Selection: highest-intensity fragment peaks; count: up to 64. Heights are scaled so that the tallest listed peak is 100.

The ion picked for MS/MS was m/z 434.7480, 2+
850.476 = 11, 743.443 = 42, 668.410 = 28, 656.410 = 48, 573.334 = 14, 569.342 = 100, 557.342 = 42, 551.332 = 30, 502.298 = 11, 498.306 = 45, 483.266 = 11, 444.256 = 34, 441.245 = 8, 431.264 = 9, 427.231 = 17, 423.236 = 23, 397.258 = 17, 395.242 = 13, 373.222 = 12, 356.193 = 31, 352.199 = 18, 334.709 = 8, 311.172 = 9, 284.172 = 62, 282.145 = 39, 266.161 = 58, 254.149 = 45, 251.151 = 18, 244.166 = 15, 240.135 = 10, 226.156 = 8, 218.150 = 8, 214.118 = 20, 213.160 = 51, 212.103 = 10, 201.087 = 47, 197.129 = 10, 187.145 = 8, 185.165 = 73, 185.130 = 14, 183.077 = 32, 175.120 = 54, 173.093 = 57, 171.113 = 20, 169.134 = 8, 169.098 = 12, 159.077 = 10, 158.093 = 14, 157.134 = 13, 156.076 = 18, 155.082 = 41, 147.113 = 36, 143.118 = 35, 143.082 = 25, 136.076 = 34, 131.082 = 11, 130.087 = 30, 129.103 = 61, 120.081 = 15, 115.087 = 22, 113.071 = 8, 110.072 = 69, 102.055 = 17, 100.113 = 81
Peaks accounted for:
  147.113 y1
  284.172 y2
  397.258 y3
  498.306 y4
  569.342 y5
  668.410 y6
  334.709 y6^2
  201.087 b2
  129.103 y1-18
  130.087 y1-17
  266.161 y2-18
  551.332 y5-18
  183.077 b2-18
  282.145 b3-18
  102.055 a1
  173.093 a2
  352.199 int TLH
  423.236 int ATLH
  110.072 immonium H
ID: EAVATLHK
How sure: 99%
Molecular formula: C38H65N11O12 | Precursor error: +0.0 ppm | Bond coverage: 6 of 7 | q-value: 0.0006 | Protein match: Cohesin subunit SA-1 (STAG1, Q8WVM7) | Residues: 972-979 | Species: Homo sapiens | Precursor neutral mass: 867.481 Da | Stretches of unproven order: E1-A2

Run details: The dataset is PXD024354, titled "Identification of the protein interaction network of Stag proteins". The sample under study is from Homo sapiens. Proteins were proteolysed with trypsin. The mass spectrometer used for acquisition was Q Exactive. These are deconvoluted peaks, so an ion of higher charge, the precursor included, can appear at its 1+ m/z.